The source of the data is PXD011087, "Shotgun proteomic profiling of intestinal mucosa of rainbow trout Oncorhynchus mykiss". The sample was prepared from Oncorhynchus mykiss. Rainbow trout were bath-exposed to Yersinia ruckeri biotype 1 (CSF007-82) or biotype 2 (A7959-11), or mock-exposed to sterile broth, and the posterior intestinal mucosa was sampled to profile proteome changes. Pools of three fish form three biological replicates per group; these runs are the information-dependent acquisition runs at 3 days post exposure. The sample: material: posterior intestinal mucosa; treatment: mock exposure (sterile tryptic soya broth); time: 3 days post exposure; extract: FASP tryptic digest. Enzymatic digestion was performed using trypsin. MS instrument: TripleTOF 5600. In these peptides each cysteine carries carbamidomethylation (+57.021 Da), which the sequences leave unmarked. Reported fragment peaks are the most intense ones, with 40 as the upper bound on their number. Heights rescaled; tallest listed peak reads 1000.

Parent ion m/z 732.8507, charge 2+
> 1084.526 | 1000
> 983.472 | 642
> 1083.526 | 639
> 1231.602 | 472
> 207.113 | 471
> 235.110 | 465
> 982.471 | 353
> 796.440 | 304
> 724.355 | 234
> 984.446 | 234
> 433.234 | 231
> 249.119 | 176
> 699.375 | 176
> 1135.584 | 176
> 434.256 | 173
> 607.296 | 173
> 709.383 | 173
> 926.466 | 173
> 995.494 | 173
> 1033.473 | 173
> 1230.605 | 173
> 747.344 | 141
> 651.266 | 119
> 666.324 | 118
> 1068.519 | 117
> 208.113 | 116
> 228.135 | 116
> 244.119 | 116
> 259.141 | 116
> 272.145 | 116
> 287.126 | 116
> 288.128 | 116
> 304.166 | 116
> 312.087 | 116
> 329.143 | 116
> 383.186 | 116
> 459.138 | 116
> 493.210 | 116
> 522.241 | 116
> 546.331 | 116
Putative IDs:
- AYFTGESYLGSAAK, highly likely, 90%
Precursor error: -4.4 ppm
Intensity explained: 35%
Bond coverage: 6 of 13
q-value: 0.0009
Observed mass: 1463.687 Da
Residues the ladder does not order: A1-Y2, G5-S7, G10-K14
Annotated peaks:
a2	207.113
a2 isotope	208.113
b2	235.110
y5	433.234
b5-H2O	522.241
y6	546.331
y12-NH3^2	607.296
b6-H2O	651.266
y7	709.383
y10	982.471
y11	1083.526
y12	1230.605